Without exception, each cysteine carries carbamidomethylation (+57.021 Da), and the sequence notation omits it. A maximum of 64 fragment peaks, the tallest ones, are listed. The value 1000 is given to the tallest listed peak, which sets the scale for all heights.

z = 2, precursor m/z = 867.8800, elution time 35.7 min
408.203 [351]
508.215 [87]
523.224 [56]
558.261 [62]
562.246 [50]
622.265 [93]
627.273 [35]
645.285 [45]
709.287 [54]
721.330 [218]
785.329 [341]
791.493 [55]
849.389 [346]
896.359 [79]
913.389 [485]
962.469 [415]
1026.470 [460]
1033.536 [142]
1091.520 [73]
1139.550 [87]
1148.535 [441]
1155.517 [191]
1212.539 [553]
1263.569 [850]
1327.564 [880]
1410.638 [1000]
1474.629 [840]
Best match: M(ox)LFDGEIQYNM(ox)DAR (prob. 99%)
Theoretical neutral mass: 1733.7389 Da | Precursor mass error: +3.8 ppm | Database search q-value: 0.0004
Peak assignments:
| m/z | ion |
|---|---|
| 508.215 | y4 |
| 622.265 | y5 |
| 785.329 | y6 |
| 913.389 | y7 |
| 1026.470 | y8 |
| 1155.517 | y9 |
| 1212.539 | y10 |
| 1327.564 | y11 |
| 1474.629 | y12 |
| 523.224 | b4 |
| 709.287 | b6 |
| 721.330 | y6-CH4SO |
| 849.389 | y7-CH4SO |
| 896.359 | y7-NH3 |
| 962.469 | y8-CH4SO |
| 1091.520 | y9-CH4SO |
| 1148.535 | y10-CH4SO |
| 1263.569 | y11-CH4SO |
| 1410.638 | y12-CH4SO |

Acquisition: Derived from Arabidopsis thaliana. Sample conditions: strain: Col-0; time: 2.5 weeks growth; medium: soil, 16 hour photoperiod. Digested with trypsin. Source instrument: Q Exactive.